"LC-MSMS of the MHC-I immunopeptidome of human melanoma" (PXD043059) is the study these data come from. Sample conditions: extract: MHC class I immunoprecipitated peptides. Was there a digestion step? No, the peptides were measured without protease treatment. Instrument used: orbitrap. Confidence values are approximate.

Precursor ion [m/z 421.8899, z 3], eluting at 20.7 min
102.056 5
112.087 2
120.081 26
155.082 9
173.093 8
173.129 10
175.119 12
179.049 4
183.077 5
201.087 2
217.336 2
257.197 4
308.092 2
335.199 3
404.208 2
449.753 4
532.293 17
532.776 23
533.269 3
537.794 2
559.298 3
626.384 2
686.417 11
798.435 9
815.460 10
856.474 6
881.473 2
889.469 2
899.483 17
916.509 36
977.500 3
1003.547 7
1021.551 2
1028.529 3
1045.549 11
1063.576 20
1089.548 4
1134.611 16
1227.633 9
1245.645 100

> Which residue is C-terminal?
Arginine, R.

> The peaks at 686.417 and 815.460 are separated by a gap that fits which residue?
Taking the difference yields 129.043, in agreement with glutamate (E), residue mass 129.043.

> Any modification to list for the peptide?
Negative.

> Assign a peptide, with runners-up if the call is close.
EAFTEARGARR, near certain, 99%

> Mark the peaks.
102.056 -> a1; 112.087 -> imm. R-NH3; 120.081 -> imm. F; 173.093 -> a2; 175.119 -> y1; 183.077 -> b2-H2O; 201.087 -> b2; 335.199 -> y6-NH3^2; 449.753 -> y8-H2O^2; 532.293 -> y9^2; 559.298 -> y10-NH3^2; 686.417 -> y6; 798.435 -> y7-NH3; 815.460 -> y7; 899.483 -> y8-NH3; 916.509 -> y8; 1063.576 -> y9; 1089.548 -> b10; 1134.611 -> y10

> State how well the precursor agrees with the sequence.
Taking 421.8899 as the calculated m/z, the error equals -0.1 ppm.